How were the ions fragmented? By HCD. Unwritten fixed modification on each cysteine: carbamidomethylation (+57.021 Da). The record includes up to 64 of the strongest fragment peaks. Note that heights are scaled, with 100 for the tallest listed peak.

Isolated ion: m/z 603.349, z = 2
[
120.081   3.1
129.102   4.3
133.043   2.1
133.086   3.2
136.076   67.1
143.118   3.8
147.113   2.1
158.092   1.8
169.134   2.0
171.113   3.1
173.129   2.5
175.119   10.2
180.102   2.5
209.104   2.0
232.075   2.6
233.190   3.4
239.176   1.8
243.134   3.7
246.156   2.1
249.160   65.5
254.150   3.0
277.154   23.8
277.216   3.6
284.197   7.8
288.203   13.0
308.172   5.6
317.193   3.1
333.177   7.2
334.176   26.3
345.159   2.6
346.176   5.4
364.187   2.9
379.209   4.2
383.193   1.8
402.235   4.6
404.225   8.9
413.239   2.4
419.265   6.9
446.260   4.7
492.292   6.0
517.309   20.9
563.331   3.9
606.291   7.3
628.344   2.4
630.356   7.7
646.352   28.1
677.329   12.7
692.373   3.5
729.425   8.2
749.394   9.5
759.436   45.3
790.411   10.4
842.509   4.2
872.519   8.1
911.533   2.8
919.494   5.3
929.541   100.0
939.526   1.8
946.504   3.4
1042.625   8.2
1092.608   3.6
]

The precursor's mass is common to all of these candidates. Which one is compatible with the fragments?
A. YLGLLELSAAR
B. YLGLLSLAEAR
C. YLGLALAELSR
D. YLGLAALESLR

YLGLLELSAAR, listed as A.

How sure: confident, 99%
Matched peaks: 175.119: y1 +R, 246.156: y2 +A, 317.193: y3 +A, 404.225: y4 +S, 517.309: y5 +L, 646.352: y6 +E, 759.436: y7 +L, 872.519: y8 +L, 929.541: y9 +G, 1042.625: y10 +L, 277.154: b2 +YL, 334.176: b3 +G, 158.092: y1-NH3, 628.344: y6-H2O, 911.533: y9-H2O, 249.160: a2, 143.118: LG-CO internal, 171.113: LG internal, 243.134: LE internal, 284.197: LGL internal, 413.239: GLLE internal, 136.076: imm Y